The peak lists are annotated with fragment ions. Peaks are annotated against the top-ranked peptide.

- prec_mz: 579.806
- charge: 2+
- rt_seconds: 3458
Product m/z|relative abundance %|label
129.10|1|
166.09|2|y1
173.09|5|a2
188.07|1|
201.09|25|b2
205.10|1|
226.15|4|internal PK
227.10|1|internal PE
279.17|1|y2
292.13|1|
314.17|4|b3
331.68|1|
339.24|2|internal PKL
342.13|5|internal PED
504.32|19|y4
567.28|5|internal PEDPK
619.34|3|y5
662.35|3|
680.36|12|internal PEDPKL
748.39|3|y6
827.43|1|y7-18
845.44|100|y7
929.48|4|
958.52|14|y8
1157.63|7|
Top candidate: AEIPEDPKLF, probability 0.99
Molecular formula: C54H83N11O17
Calculated monoisotopic mass: 1157.5968 Da
Intensity explained: 91%
Observed mass: 1157.597 Da

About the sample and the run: The sample was prepared from Homo sapiens. Conditions of this sample: strain: C8166; material: T cell line cells; treatment: HIV-1 IIIB infection; extract: HLA class I-bound peptides (W6/32 immunoprecipitation). Take into account that no protease digestion was applied to these peptides. Note that the instrument was Orbitrap Fusion Lumos.